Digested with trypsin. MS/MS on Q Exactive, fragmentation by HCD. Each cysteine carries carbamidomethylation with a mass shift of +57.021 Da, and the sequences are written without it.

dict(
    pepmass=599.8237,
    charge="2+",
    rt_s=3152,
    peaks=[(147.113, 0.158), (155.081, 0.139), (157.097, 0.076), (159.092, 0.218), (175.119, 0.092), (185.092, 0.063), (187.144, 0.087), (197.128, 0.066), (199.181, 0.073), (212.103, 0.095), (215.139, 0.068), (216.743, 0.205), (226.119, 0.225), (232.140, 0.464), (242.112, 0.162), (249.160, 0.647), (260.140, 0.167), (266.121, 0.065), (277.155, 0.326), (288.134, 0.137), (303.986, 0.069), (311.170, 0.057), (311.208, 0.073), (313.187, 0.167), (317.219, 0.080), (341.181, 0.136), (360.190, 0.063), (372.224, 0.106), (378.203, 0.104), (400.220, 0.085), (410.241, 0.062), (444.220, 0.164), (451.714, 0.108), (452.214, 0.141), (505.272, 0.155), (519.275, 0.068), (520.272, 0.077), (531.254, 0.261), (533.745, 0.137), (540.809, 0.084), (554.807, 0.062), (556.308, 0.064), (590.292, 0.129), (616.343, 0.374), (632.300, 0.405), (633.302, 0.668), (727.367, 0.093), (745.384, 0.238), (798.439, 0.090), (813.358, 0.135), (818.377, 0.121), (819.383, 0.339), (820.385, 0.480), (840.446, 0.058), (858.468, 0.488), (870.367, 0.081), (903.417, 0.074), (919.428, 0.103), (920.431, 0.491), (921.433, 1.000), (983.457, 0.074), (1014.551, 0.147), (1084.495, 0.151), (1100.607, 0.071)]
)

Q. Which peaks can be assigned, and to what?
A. {"a2+": 157.097, "y1+": 175.119, "b2+": 185.092, "b3+": 242.112, "a4+": 313.187, "b4+": 341.181, "y11++": 556.308, "y6+": 616.343, "y7-H2O+": 727.367, "y7+": 745.384, "y8-H2O+": 840.446, "y8+": 858.468, "y10+": 1014.551}

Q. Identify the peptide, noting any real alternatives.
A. SPGVLEPLGSSR
Est. probability: 0.99

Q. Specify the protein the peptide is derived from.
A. Serine/arginine repetitive matrix 2 (SRRM2, A0A3Q1M0D6), residues 2114 to 2125.